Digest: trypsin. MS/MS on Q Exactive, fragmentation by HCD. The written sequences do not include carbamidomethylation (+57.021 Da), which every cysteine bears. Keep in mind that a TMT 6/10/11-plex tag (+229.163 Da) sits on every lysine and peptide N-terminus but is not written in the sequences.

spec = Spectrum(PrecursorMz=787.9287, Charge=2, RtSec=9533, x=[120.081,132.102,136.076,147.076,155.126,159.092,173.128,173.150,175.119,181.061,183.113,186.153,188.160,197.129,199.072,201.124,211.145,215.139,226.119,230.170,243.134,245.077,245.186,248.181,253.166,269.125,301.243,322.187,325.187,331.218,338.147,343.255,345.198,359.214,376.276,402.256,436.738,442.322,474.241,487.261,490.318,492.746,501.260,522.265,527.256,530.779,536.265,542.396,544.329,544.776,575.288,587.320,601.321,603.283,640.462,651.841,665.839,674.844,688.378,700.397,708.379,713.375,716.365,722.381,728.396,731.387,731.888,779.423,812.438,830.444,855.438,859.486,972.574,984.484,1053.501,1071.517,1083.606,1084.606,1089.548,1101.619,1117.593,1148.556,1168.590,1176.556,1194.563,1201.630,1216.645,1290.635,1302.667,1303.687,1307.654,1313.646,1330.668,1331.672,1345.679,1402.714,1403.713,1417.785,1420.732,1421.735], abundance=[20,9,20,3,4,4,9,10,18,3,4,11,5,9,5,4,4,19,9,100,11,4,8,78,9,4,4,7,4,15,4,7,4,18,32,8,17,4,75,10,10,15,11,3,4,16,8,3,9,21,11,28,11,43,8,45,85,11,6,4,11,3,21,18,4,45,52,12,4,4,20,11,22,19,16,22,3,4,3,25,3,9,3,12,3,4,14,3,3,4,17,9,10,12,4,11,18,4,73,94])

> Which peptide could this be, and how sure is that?
EDELRESIEII (prob. 99%)

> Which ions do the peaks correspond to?
tag ion at 230.170, b9++ at 665.839, b2 at 474.241, b3 at 603.283, y9 at 1101.619, y8 at 972.574, b7-NH3 at 1071.517, b4 at 716.365, b7++ at 544.776, b5-NH3 at 855.438, b6-NH3 at 984.484, b1 at 359.214, b10++ at 722.381, b5++ at 436.738, b6-NH3++ at 492.746, a1 at 331.218, y10 at 1216.645, b9 13C at 1331.672, b6++ at 501.260, a3 at 575.288, b8++ at 601.321, y7 at 859.486, b9 at 1330.668, y1 at 132.102, b9-NH3 at 1313.646, b7-NH3++ at 536.265, y2 at 245.186, b8 at 1201.630, y9-H2O 13C at 1084.606, a9 at 1302.667, b10-H2O++ at 713.375, y9-H2O at 1083.606